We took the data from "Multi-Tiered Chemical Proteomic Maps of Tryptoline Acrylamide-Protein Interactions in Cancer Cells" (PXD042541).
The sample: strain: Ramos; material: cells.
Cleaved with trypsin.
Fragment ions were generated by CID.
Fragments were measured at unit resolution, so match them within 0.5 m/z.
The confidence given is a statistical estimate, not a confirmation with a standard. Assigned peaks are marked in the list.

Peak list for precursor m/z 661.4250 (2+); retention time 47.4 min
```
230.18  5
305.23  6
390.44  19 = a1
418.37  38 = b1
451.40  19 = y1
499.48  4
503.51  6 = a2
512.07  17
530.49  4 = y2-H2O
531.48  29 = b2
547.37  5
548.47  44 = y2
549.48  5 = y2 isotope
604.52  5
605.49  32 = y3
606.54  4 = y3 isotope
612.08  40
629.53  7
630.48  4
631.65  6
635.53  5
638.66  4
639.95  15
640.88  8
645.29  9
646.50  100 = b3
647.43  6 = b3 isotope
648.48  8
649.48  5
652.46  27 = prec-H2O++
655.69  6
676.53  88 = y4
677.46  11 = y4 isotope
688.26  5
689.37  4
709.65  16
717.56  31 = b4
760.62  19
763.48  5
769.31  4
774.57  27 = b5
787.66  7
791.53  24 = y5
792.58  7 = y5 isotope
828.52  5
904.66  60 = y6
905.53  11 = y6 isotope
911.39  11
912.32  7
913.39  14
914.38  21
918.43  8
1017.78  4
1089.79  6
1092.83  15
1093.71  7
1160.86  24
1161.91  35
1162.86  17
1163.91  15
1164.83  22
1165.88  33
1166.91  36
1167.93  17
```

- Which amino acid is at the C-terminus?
  Lysine, symbol K.

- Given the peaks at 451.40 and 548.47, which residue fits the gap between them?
  Here the gap is 97.07, a match for proline (P) with its residue mass of 97.05.

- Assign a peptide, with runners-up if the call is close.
  [+304.2071]-IIDAGPK[+304.2071], confident

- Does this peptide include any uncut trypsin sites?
  There are none.

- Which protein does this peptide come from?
  Histone-lysine N-methyltransferase, H3 lysine-36 specific (NSD1, Q96L73), residues 2006 to 2012 (shared; other genes: 2).

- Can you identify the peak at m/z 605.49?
  m/z 605.49 corresponds to y3, i.e. the last 3 residues (GPK), charge 1+.

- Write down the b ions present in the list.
  b1, b2, b3, b4 and b5.